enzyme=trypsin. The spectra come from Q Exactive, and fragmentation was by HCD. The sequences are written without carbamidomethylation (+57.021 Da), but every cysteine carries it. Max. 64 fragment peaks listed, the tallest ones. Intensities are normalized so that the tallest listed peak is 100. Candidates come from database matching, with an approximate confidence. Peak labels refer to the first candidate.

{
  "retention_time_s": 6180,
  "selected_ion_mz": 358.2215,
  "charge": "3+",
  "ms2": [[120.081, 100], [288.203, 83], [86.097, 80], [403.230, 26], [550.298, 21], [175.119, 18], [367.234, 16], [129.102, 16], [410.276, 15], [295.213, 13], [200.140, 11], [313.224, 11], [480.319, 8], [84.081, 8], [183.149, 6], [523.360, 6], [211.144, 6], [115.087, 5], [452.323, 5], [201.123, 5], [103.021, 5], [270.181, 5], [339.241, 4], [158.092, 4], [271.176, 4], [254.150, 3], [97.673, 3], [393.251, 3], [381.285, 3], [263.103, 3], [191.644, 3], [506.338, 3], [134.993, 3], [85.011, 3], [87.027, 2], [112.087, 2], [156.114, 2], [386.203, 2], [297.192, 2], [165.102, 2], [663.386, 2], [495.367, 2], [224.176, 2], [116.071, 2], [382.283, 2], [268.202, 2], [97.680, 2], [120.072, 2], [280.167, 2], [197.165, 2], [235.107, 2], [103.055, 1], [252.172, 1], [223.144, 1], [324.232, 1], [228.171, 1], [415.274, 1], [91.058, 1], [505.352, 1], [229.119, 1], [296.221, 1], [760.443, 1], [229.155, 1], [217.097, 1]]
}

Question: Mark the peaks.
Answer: 84.08 (K-NH3 immonium), 86.10 (L/I immonium), 112.09 (R-NH3 immonium), 120.08 (F immonium), 158.09 (y1-NH3), 175.12 (y1), 183.15 (int(LP-CO)), 200.14 (b2), 201.12 (int(DL-CO)), 211.14 (int(LP)), 229.12 (int(DL)), 235.11 (int(FD-CO)), 254.15 (y6+++), 263.10 (int(FD)), 271.18 (y2-NH3), 288.20 (y2), 295.21 (b3-H2O), 313.22 (b3), 339.24 (int(KLP)), 382.28 (a4), 386.20 (y3-NH3), 393.25 (b4-NH3), 403.23 (y3), 410.28 (b4), 452.32 (int(KLPL)), 495.37 (a5), 505.35 (b5-H2O), 506.34 (b5-NH3), 523.36 (b5), 550.30 (y4), 663.39 (y5), 760.44 (y6)

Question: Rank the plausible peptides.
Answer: AKLPLFDLR
Estimated confidence: secure, 99%